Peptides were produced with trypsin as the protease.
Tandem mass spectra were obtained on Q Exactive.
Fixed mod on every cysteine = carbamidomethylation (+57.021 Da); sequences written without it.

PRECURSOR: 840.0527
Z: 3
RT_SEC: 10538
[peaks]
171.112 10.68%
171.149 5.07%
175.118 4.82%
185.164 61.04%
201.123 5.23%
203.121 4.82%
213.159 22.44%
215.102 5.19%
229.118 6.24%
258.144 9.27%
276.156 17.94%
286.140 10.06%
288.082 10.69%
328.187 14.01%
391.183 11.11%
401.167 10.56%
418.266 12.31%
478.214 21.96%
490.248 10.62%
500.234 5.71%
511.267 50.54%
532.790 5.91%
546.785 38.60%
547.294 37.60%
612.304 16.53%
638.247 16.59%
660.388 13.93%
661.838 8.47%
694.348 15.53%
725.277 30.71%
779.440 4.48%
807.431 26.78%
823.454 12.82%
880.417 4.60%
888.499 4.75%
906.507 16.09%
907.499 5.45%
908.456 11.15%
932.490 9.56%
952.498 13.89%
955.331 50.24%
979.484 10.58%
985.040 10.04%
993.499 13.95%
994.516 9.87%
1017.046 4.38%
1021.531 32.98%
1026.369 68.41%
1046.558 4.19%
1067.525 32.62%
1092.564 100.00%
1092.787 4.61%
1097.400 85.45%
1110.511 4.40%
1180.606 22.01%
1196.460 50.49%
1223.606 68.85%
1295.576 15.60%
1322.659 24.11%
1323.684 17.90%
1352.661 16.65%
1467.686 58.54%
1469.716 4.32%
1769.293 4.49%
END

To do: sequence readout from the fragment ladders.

The precursor sits at m/z 840.0527 with charge 3+, so the neutral mass is 2517.136 Da.

The y series goes from the C-terminus, and its starting value is water plus a proton (19.018):
y2 276.156: +257.138 = tentatively E + K, or R + T, order unknown
y3 391.183: +115.027 = D
y4 478.214: +87.031 = S
y5 638.247: +160.033 = C(+57.02)
y6 725.277: +87.030 = S
y8 955.331: +230.054 = maybe D + D
y9 1026.369: +71.038 = A
y10 1097.400: +71.031 = A
y11 1196.460: +99.060 = V
Final y -> MH+: 1321.68 = a gap of unknown composition

b series, N-terminal residue first, counted from a proton (1.007):
b ion 694.348: +693.341 = a gap of unknown composition
b ion 807.431: +113.083 = L/I
b ion 906.507: +99.076 = V
b ion 1021.531: +115.024 = D
b ion 1092.564: +71.033 = A
b ion 1223.606: +131.042 = M
b ion 1322.659: +99.053 = V

Putting the steps together: [693.341 Da]LVDAMVVAA[230.054 Da]SCSD[257.138 Da]. This is not a full sequence. I and L are not distinguished.

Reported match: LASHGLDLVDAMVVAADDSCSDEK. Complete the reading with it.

- LASHGLD: calculated 693.345, observed 693.341
- DD: calculated 230.054, observed 230.054
- EK: calculated 257.138, observed 257.138
The peptide's calculated mass is 2517.136 Da.

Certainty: firm
Peak assignments:
- y2, 276.156
- y3, 391.183
- y4, 478.214
- y5, 638.247
- y6, 725.277
- y8, 955.331
- y9, 1026.369
- y10, 1097.400
- y11, 1196.460
- b7, 694.348
- b8, 807.431
- b9, 906.507
- b10, 1021.531
- b10(2+), 511.267
- b11, 1092.564
- b11(2+), 546.785
- b12, 1223.606
- b12(2+), 612.304
- b13, 1322.659
- b13(2+), 661.838
- y2-H2O, 258.144
- b9-H2O, 888.499
- a8, 779.440
- int(GL), 171.112
- int(LV-CO), 185.164
- int(LD-CO), 201.123
- int(LV), 213.159
- int(VD), 215.102
- int(LD), 229.118
- int(GLD), 286.140
- int(DLV), 328.187